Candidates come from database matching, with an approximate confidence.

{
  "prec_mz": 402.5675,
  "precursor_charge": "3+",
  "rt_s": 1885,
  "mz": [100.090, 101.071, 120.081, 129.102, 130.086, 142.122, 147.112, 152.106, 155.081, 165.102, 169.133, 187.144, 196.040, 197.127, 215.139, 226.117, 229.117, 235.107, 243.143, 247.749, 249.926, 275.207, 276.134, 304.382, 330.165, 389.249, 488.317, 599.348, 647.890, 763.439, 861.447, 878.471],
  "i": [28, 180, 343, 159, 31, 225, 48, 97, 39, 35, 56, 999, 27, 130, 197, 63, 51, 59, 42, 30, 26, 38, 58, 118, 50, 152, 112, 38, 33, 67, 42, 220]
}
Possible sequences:
1) LTLDFQVNKK	near certain
Modified residues: none; Calculated mass: 1204.6816 Da; Matched intensity: 78%; Bonds covered: 7 of 9; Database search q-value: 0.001; Observed mass: 1204.681 Da; Order not fixed by the main ion series: L1-T2, F5-Q6
Annotated peaks: 187.144 a2; 120.081 F immonium; 878.471 y7; 215.139 b2; 101.071 Q immonium; 129.102 y1-H2O; 389.249 y3; 197.127 b2-H2O; 488.317 y4; 763.439 y6; 276.134 internal-FQ; 229.117 internal-LD; 330.165 internal-TLD; 147.112 y1; 861.447 y7-NH3; 243.143 internal-NK; 275.207 y2; 599.348 y5-NH3; 130.086 y1-NH3

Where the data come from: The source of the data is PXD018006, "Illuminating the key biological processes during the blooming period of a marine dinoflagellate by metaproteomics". This sample is of Prorocentrum donghaiense origin. Recorded for this sample: material: cells (field phytoplankton); setting: coastal sea, dinoflagellate bloom area; extract: tryptic peptides, high-pH reversed-phase fraction. Proteolysis was carried out with trypsin. Mass spectrometer Q Exactive HF, fragmentation HCD.